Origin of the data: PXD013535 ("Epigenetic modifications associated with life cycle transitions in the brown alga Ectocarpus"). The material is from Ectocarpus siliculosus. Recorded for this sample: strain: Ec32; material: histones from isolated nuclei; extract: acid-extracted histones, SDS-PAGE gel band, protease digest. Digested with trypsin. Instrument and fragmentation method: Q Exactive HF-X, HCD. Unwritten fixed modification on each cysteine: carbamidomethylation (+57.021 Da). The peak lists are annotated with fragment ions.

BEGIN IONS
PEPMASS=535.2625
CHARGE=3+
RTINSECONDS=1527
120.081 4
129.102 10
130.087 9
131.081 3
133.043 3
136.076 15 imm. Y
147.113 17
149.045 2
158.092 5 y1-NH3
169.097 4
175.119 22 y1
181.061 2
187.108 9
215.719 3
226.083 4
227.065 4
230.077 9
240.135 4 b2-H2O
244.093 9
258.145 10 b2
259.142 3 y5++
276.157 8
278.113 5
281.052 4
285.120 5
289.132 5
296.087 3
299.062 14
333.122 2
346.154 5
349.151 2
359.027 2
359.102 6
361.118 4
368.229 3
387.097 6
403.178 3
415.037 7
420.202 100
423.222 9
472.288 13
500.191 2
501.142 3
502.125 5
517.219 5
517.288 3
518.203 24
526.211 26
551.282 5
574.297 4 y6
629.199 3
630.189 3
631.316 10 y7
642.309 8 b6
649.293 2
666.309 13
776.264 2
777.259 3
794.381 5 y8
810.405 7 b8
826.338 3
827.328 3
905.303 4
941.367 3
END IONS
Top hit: KEEP[Oxidation]AAPAYGGPTSGR
Reliability: 35%
Competing matches: something else, probability 65%